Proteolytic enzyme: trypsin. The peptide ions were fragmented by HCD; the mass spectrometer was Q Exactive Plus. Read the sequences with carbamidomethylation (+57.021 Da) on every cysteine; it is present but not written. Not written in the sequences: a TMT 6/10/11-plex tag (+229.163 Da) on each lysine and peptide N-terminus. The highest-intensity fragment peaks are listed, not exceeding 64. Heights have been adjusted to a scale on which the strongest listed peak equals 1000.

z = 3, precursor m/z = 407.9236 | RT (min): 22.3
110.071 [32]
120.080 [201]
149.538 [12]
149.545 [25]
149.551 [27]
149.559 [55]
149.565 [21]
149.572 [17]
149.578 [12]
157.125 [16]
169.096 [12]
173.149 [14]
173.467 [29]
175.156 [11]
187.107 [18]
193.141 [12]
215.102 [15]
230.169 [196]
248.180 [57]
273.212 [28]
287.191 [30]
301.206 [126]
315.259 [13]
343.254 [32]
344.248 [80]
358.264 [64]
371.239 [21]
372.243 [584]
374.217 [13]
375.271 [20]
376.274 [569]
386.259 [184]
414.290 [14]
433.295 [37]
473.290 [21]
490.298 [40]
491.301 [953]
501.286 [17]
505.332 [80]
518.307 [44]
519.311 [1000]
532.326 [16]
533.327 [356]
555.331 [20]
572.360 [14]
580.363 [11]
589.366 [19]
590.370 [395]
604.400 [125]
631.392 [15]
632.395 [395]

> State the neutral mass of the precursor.
Computed: 1220.749 Da. Method: (m/z − 1.00728) × 3.

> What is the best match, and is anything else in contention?
1. AAFIVDK (fairly high)
2. GVFVVDK (very low)
The fragments do not clearly separate these candidates.

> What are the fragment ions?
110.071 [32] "?"
120.080 [201] "immonium F"
149.538 [12] "?"
149.545 [25] "?"
149.551 [27] "?"
149.559 [55] "?"
149.565 [21] "?"
149.572 [17] "?"
149.578 [12] "?"
157.125 [16] "?"
169.096 [12] "?"
173.149 [14] "?"
173.467 [29] "?"
175.156 [11] "?"
187.107 [18] "int(VD-28)"
193.141 [12] "?"
215.102 [15] "int(VD)"
230.169 [196] "cleaved tag"
248.180 [57] "?"
273.212 [28] "a1"
287.191 [30] "?"
301.206 [126] "b1"
315.259 [13] "?"
343.254 [32] "?"
344.248 [80] "a2"
358.264 [64] "y1-18"
371.239 [21] "?"
372.243 [584] "b2"
374.217 [13] "?"
375.271 [20] "?"
376.274 [569] "y1"
386.259 [184] "?"
414.290 [14] "?"
433.295 [37] "?"
473.290 [21] "y2-18"
490.298 [40] "?"
491.301 [953] "y2"
501.286 [17] "?"
505.332 [80] "?"
518.307 [44] "?"
519.311 [1000] "b3"
532.326 [16] "?"
533.327 [356] "?"
555.331 [20] "?"
572.360 [14] "y3-18"
580.363 [11] "?"
589.366 [19] "?"
590.370 [395] "y3"
604.400 [125] "a4"
631.392 [15] "?"
632.395 [395] "b4"

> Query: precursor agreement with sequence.
Theoretical m/z = 407.9251, thus error = -3.7 ppm.

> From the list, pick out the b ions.
b1, b2, b3 and b4.

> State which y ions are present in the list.
y1, y2 and y3.